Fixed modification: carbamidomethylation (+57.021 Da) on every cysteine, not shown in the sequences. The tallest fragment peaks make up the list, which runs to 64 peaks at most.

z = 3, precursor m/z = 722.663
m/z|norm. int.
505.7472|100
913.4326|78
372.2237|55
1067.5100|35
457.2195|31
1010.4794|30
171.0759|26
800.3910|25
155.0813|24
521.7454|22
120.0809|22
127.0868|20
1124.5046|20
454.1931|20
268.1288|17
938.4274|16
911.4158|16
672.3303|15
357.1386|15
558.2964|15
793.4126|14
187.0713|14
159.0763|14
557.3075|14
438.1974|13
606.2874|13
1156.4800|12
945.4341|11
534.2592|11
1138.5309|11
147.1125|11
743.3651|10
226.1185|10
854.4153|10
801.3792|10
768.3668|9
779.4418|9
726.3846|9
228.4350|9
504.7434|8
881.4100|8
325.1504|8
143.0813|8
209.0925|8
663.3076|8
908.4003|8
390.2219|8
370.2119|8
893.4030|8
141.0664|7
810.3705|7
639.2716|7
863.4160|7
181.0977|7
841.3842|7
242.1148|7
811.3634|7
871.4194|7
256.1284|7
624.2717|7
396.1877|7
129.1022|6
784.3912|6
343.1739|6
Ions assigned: 147.1125 -> y1 | 372.2237 -> y4 | 557.3075 -> y6 | 672.3303 -> y7 | 743.3651 -> y8 | 800.3910 -> y9 | 913.4326 -> y10 | 457.2195 -> y10++ | 1010.4794 -> y11 | 505.7472 -> y11++ | 1067.5100 -> y12 | 534.2592 -> y12++ | 1138.5309 -> y13 | 187.0713 -> b2 | 357.1386 -> b4 | 1156.4800 -> b13 | 129.1022 -> y1-H2O | 663.3076 -> y15-NH3++ | 159.0763 -> a2 | 127.0868 -> int. GP-CO | 143.0813 -> int. P[Oxidation]G-CO | 155.0813 -> int. GP | 171.0759 -> int. P[Oxidation]G | 226.1185 -> int. QP | 242.1148 -> int. GP[Oxidation]A | 268.1288 -> int. GPP[Oxidation] | 325.1504 -> int. GPP[Oxidation]G | 454.1931 -> int. P[Oxidation]GP[Oxidation]P[Oxidation]G | 120.0809 -> immonium F
Top candidate: GEP[Oxidation]GP[Oxidation]P[Oxidation]GP[Oxidation]AGFAGPP[Oxidation]GADGQPGAK [0.70]
Measured neutral mass: 2164.967 Da

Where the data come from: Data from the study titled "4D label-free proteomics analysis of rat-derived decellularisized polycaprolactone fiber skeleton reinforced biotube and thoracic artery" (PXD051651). Sample: Rattus norvegicus. Decellularized scaffolds trypsin-digested; peptides separated on EASY-nLC 1000 nano-UHPLC, NSI ionization, analysed label-free (4D) on Orbitrap Exploris 480. Sample conditions: material: decellularized polycaprolactone fiber reinforced biotube. Protein cleavage by trypsin. The experiment used HCD for fragmentation.